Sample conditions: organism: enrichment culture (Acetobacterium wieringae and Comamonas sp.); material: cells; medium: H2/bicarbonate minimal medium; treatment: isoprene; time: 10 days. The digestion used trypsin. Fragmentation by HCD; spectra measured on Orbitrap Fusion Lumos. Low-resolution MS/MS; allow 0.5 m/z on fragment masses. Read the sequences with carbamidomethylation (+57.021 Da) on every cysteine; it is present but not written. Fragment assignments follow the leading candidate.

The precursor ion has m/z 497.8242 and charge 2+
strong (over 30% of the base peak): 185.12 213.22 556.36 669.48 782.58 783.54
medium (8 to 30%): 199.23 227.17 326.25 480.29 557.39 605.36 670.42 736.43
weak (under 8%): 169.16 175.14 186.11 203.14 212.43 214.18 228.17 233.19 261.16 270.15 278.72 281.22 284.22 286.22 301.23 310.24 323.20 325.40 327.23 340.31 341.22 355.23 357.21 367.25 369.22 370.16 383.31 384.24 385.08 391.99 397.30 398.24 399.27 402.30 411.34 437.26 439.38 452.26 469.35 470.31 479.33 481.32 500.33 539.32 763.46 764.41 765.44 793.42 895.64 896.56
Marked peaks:
175.14: y1
185.12: a2
213.22: b2
326.25: b3
402.30: y4
411.34: a4
439.38: b4
539.32: y6-NH3
556.36: y6
557.39: y6 13C
669.48: y7
670.42: y7 13C
782.58: y8
783.54: y8 13C
895.64: y9
896.56: y9 13C
Ranked matches:
* VILIGPGIGR	very strong
Molecular formula: C46H83N13O11 | Monoisotopic mass: 993.6335 Da | Precursor error: +0.3 ppm | Matched intensity: 68% | Cleavages seen: 6 of 9 | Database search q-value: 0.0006 | Residues the ladder does not order: G5-P6, G7-G9